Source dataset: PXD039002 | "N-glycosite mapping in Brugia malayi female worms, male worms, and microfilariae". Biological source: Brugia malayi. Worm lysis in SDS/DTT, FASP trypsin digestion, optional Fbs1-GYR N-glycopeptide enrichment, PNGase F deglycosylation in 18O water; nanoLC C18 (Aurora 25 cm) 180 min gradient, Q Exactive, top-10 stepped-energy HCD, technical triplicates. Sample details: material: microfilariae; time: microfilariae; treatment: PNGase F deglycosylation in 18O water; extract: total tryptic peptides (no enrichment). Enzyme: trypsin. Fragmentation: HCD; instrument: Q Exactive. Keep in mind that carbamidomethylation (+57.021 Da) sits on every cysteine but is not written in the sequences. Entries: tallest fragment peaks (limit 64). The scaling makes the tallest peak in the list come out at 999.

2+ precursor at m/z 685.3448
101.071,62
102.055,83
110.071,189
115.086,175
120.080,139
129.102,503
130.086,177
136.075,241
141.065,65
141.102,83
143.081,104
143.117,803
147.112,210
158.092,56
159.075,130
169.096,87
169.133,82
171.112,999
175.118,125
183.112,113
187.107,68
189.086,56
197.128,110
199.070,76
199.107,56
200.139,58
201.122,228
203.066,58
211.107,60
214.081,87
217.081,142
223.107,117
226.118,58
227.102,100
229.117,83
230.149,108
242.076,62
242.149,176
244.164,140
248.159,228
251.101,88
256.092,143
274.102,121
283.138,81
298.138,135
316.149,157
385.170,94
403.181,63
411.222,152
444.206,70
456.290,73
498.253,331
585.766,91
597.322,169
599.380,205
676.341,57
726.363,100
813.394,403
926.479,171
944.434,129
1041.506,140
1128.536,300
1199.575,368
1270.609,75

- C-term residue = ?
  Lysine, written K.

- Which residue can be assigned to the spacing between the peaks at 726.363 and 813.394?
  The spacing comes out at 87.031. That corresponds to serine (S), residue mass 87.032.

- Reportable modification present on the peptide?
  No, there is none to report.

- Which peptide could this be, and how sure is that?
  VAASDLSEVSYTK
ID confidence: 0.99

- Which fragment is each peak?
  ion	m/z
immonium E	102.06
internal-AA-CO	115.09
y1-H2O	129.10
y1-NH3	130.09
immonium Y	136.08
internal-AS-H2O	141.07
internal-AA	143.08
a2	143.12
y1	147.11
internal-AS	159.08
internal-VS-H2O	169.10
b2	171.11
internal-LS-H2O	183.11
internal-VS	187.11
internal-SE-CO	189.09
internal-SE-H2O	199.07
internal-LS	201.12
internal-SD	203.07
internal-SE	217.08
internal-SY-CO	223.11
internal-DL	229.12
y2-H2O	230.15
b3	242.15
y2	248.16
internal-SY	251.10
internal-ASD-H2O	256.09
internal-ASD	274.10
internal-SDL-H2O	298.14
internal-SDL	316.15
internal-SDLS	403.18
y3	411.22
b5	444.21
y4	498.25
y5	597.32
prec-H2O++	676.34
y6	726.36
y7	813.39
y8	926.48
y9	1041.51
y10	1128.54
y11	1199.58
y12	1270.61

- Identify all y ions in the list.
  y1, y2, y3, y4, y5, y6, y7, y8, y9, y10, y11 and y12.

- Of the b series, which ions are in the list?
  b2, b3 and b5.

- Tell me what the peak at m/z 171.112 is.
  The m/z 171.112 peak is b2, meaning the first 2 residues (VA), charge 1+.

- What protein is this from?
  Bm7169, isoform g; Bm7169, isoform h (Bm7169, A0A4E9FUD2), residues 182 to 194.